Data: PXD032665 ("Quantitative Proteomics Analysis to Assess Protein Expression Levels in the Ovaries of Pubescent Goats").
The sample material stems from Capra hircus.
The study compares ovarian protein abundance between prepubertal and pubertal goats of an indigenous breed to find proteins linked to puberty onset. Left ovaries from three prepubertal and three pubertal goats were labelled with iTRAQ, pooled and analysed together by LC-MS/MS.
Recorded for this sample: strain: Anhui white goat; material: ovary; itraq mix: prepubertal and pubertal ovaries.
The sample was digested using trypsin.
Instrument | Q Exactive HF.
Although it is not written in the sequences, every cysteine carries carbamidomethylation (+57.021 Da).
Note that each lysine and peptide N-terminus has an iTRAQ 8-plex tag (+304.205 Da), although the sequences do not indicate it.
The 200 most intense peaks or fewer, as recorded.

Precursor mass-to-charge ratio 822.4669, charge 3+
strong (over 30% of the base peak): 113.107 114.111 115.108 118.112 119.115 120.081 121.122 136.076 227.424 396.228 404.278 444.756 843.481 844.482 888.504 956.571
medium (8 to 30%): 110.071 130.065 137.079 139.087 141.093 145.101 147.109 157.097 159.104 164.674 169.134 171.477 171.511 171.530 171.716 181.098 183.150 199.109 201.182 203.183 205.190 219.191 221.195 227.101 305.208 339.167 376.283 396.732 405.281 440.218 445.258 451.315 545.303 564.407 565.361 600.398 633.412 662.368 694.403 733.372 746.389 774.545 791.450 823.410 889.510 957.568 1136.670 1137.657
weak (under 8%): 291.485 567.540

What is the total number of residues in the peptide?
A total of 17 residues.

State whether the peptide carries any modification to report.
No modifications to list.

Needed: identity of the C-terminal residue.
Lysine, K.

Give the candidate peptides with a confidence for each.
VPVGGELPTYFLPPENK - 99%

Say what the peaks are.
[(404.278, "b(1)"), (136.076, "immonium Y"), (118.112, "reporter"), (119.115, "reporter"), (121.122, "reporter"), (888.504, "y(5)"), (114.111, "reporter"), (115.108, "reporter"), (113.107, "reporter"), (444.756, "y(5)^2"), (956.571, "b(7)"), (396.228, "y(4)^2"), (843.481, "b(6)"), (844.482, "b(6) iso1"), (889.510, "y(5) iso1"), (451.315, "y(1)"), (305.208, "tag ion"), (957.568, "b(7) iso1"), (445.258, "y(5)^2 iso1"), (791.450, "y(4)"), (405.281, "b(1) iso1"), (565.361, "y(2)"), (376.283, "a(1)"), (600.398, "b(3)"), (396.732, "y(4)^2 iso1"), (694.403, "y(3)"), (227.101, "internal-PE"), (137.079, "immonium Y iso1"), (157.097, "internal-VG")]